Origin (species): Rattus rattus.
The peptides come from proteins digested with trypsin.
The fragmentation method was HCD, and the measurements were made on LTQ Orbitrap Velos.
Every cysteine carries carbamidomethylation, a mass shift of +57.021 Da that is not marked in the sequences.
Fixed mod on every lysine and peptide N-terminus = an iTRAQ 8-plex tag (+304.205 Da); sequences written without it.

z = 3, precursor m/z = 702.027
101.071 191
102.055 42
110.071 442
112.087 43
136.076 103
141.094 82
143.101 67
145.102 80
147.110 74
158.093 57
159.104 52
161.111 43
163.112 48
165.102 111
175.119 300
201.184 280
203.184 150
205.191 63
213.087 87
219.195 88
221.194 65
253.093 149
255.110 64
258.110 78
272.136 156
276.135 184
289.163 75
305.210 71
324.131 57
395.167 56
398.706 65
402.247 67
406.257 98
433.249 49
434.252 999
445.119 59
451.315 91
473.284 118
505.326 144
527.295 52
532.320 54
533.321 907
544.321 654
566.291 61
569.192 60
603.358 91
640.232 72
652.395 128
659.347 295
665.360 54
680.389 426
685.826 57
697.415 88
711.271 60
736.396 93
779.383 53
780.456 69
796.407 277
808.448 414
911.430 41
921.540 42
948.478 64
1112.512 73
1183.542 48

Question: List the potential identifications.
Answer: EVFQIASNDHDAAINR
Confidence in the match: confident, 99%

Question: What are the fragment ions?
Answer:
- immonium Q, 101.071
- immonium E, 102.055
- immonium H, 110.071
- immonium R-NH3, 112.087
- y1-NH3, 158.093
- y1, 175.119
- internal DH, 253.093
- internal DAA, 258.110
- y2-NH3, 272.136
- internal FQ, 276.135
- y2, 289.163
- tag ion, 305.210
- internal HDA, 324.131
- internal HDAA, 395.167
- y7^2, 398.706
- y3, 402.247
- a1, 406.257
- b1, 434.252
- y4, 473.284
- a2, 505.326
- y5-NH3, 527.295
- b2, 533.321
- y5, 544.321
- a3, 652.395
- y6, 659.347
- b3, 680.389
- y7-NH3, 779.383
- a4, 780.456
- y7, 796.407
- b4, 808.448
- y8, 911.430
- b5, 921.540
- y10, 1112.512
- y11, 1183.542

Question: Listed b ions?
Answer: b1, b2, b3, b4 and b5.

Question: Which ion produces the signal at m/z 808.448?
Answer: mz=808.448; ion=b4; description=the first 4 residues (EVFQ), charge 1+

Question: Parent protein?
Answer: Adaptor protein, phosphotyrosine interacting with PH domain and leucine zipper 1 (Appl1, A0ABK0M7T7, Rattus norvegicus), residues 131 to 146.

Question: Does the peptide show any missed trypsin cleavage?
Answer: None were missed.